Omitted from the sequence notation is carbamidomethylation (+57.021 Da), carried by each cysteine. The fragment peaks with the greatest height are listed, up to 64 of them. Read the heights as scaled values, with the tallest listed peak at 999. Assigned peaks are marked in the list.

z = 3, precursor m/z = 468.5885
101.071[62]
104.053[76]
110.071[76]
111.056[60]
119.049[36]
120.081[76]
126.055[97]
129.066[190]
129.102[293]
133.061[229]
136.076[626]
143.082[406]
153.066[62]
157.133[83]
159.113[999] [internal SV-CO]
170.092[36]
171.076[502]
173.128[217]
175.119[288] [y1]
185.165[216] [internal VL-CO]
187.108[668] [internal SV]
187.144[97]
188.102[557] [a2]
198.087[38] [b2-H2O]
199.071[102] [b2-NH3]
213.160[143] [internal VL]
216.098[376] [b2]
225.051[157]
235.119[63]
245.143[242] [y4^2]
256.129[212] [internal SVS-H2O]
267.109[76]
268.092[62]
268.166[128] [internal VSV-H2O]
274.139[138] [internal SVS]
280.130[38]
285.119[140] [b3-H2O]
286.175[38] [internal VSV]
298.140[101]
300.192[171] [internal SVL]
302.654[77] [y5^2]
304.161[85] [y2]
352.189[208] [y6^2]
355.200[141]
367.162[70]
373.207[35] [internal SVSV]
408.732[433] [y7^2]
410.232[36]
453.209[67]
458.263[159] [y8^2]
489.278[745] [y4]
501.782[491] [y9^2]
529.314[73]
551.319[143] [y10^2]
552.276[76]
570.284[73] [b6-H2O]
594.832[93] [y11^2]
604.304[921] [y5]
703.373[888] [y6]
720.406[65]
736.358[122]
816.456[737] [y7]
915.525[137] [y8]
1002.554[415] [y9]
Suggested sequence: NTSVSVLVDGKER, almost certain
PTMs: none | Calculated monoisotopic mass: 1402.7416 Da | Bond coverage: 10 of 12 | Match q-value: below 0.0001 | Source protein: DNA-directed RNA polymerase subunit beta' (rpoC, Q9AAU1) | Location: 973-985 | Neutral mass: 1402.744 Da | Residues the ladder does not order: N1-T2, G10-K11

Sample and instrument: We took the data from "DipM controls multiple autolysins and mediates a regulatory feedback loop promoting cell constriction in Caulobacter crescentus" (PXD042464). Sample organism: Caulobacter vibrioides. Recorded for this sample: strain: NA1000 derivative; material: cells; extract: anti-FLAG co-immunoprecipitation after formaldehyde crosslinking. Protease for the digest: trypsin. Precursors were fragmented using HCD; instrument: Q Exactive Plus.